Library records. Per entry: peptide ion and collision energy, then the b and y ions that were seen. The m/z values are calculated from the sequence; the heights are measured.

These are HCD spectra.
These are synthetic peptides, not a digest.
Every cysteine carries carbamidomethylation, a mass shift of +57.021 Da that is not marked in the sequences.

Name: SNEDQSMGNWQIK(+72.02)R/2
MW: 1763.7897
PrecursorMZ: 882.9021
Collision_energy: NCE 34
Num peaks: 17
175.1190 440 y1
202.0822 418 b2
331.1248 168 b3
375.2350 356 y2
446.1518 111 b4
488.3191 258 y3
574.2103 30 b5
616.3777 295 y4
661.2424 39 b6
802.4570 283 y5
916.4999 175 y6
973.5214 999 y7
1104.5619 532 y8
1191.5939 780 y9
1319.6525 207 y10
1434.6794 216 y11
1563.7220 49 y12

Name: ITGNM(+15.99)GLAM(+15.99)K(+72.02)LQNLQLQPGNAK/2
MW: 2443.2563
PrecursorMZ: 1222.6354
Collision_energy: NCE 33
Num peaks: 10
332.1928 64 y3
389.2143 74 y4
486.2671 999 y5
614.3256 49 y6
727.4097 115 y7
855.4683 50 y8
1082.5953 79 y10
1210.6538 85 y11
1323.7379 103 y12
1523.8540 56 y13

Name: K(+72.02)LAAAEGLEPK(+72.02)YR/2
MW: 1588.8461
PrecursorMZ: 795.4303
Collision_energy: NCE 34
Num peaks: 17
175.1190 305 y1
314.2074 383 b2
338.1823 755 y2
385.2445 749 b3
456.2816 106 b4
478.2584 18 b9^2
527.3188 32 b5
538.2984 26 y3
635.3511 712 y4
764.3937 185 y5
877.4778 82 y6
934.4993 626 y7
1063.5419 429 y8
1134.5790 611 y9
1205.6161 490 y10
1276.6532 999 y11
1389.7373 115 y12

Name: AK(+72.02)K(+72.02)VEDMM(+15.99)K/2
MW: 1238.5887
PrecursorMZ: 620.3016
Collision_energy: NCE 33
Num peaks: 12
147.1128 999 y1
272.1605 328 b2
294.1482 94 y2
425.1887 75 y3
472.2766 182 b3
484.7250 34 y7^2
540.2156 75 y4
669.2582 177 y5
768.3267 178 y6
815.4146 66 b6
968.4427 289 y7
1093.4904 28 b8

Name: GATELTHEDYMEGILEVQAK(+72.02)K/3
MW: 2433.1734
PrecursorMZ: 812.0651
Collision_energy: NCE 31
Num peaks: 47
129.0659 61 b2
147.1128 336 y1
230.1135 81 b3
273.6659 7 y4^2
323.2001 25 y5^2
347.2289 469 y2
359.1561 30 b4
418.2660 591 y3
444.2635 138 y7^2
472.2402 36 b5
477.7118 5 b9^2
546.3246 460 y4
559.2435 79 b10^2
573.2878 23 b6
624.7637 37 b11^2
645.3930 791 y5
659.3578 2 y11^2
689.2850 92 b12^2
710.3468 76 b7
717.7957 132 b13^2
740.8894 3 y12^2
774.3378 50 b14^2
774.4356 937 y6
830.8798 12 b15^2
839.3893 90 b8
887.5197 999 y7
895.4011 17 b16^2
931.4537 11 y15^2
944.9353 8 b17^2
954.4163 241 b9
1000.6037 66 y8
1008.9646 5 b18^2
1038.5195 4 y17^2
1044.4832 3 b19^2
1057.6252 276 y9
1103.0408 10 y18^2
1117.4796 466 b10
1144.5411 5 b20^2
1153.5647 9 y19^2
1186.6677 92 y10
1248.5201 253 b11
1317.7083 16 y11
1377.5627 135 b12
1434.5842 556 b13
1547.6682 115 b14
1595.7986 10 y13
1789.7949 15 b16